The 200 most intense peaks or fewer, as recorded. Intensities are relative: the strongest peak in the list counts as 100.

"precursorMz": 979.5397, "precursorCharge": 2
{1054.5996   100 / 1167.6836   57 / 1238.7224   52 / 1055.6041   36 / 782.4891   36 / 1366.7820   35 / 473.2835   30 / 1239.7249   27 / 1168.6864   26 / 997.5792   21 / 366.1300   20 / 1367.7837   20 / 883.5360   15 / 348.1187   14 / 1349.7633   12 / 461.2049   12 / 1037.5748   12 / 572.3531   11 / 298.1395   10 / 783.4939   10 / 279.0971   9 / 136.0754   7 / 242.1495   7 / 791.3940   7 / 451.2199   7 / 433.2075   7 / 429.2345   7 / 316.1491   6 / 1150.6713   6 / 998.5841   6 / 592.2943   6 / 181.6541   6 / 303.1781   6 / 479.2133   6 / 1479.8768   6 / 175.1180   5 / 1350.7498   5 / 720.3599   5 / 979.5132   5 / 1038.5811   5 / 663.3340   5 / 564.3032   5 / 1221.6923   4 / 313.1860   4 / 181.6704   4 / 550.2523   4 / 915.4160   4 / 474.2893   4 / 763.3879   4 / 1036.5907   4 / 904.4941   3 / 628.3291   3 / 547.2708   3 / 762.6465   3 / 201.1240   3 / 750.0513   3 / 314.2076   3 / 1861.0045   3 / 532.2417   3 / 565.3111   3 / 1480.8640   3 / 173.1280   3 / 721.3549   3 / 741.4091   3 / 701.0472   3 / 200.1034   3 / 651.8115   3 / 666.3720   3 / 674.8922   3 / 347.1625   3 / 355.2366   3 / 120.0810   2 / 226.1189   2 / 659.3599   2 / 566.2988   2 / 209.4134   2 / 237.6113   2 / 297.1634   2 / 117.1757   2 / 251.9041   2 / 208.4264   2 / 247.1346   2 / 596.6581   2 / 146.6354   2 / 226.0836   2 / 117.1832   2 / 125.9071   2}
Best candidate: YDSLLQALGNTPLVGLQR, probability 0.99
PTMs: none
Molecular formula: C87H144N24O27
Monoisotopic mass: 1957.0633 Da
Precursor mass error: +0.8 ppm
Matched intensity: 85%
Backbone bonds with an ion: 14 of 17
Observed mass: 1957.065 Da
What each peak is: immonium Y 136.0754; int(SL-28) 173.1280; y1 175.1180; int(QA) 200.1034; int(SL) 201.1240; int(LQ) 242.1495; b2 279.0971; int(DSL-18) 298.1395; y2 303.1781; int(LQA) 313.1860; int(SLL) 314.2076; int(DSL) 316.1491; b3-18 348.1187; int(LLQ) 355.2366; b3 366.1300; int(DSLL) 429.2345; a4 451.2199; b4-18 461.2049; y4 473.2835; y4+i 474.2893; b4 479.2133; a5 564.3032; a5+i 565.3111; y5 572.3531; b5 592.2943; y13-18^2 674.8922; b6 720.3599; y7 782.4891; y7+i 783.4939; b7 791.3940; y8 883.5360; y9 997.5792; y9+i 998.5841; y10-18 1036.5907; y10-17 1037.5748; y10-17+i 1038.5811; y10 1054.5996; y10+i 1055.6041; y11 1167.6836; y11+i 1168.6864; y12-17 1221.6923; y12 1238.7224; y12+i 1239.7249; y13-17 1349.7633; y13 1366.7820; y13+i 1367.7837; y14 1479.8768

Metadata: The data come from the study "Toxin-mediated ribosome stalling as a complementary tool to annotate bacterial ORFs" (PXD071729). The sample material stems from Mycobacterium tuberculosis H37Rv. Cleavage enzyme: trypsin. MS used: Orbitrap Eclipse.